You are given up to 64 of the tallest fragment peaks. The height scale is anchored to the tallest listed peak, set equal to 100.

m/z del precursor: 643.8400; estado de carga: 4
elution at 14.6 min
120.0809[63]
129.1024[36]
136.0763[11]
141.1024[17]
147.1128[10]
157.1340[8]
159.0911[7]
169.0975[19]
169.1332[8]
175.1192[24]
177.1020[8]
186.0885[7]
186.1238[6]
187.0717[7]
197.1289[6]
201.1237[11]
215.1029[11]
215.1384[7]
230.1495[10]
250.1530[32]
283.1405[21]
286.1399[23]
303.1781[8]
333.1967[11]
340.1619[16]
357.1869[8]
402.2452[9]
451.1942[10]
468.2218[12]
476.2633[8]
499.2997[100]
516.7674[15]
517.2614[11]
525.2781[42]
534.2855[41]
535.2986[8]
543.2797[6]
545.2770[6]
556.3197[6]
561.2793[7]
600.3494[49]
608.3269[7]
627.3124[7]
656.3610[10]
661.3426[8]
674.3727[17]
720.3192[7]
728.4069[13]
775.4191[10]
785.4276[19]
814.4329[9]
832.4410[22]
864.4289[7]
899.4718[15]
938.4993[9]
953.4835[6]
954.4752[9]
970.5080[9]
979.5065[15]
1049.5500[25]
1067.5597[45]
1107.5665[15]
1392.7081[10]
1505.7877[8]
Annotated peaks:
* 120.0809 = immonium F
* 141.1024 = int PA-28
* 169.0975 = int PA
* 169.1332 = int PV-28
* 175.1192 = y1
* 186.0885 = int AN
* 187.0717 = int DA
* 197.1289 = int PV
* 215.1029 = int VD
* 215.1384 = int TI
* 230.1495 = b2
* 250.1530 = y4^2
* 283.1405 = int PAN
* 286.1399 = int VDA
* 303.1781 = y2
* 340.1619 = int PANG
* 402.2452 = y3
* 468.2218 = int PANGQ
* 499.2997 = y4
* 525.2781 = y10-18^2
* 534.2855 = y10^2
* 543.2797 = b5-18
* 545.2770 = b10-18^2
* 600.3494 = y5
* 656.3610 = b6-18
* 661.3426 = b12^2
* 674.3727 = b6
* 728.4069 = y6
* 775.4191 = b7
* 785.4276 = y7
* 814.4329 = b8-18
* 832.4410 = b8
* 899.4718 = y8
* 953.4835 = y9-17
* 970.5080 = y9
* 979.5065 = b9
* 1049.5500 = y10-18
* 1067.5597 = y10
* 1107.5665 = b10
* 1392.7081 = b13
* 1505.7877 = b14
Possible peptides:
1. TKTETITGFQVDAIPANGQTPVQR | 99%
Modified residues: none | Formula: C111H182N32O38 | Intensity explained: 78% | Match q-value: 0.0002 | Observed mass: 2571.331 Da

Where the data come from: Conditions of this sample: strain: H9c2. Enzyme used for proteolysis: trypsin. Fragmentation technique: HCD.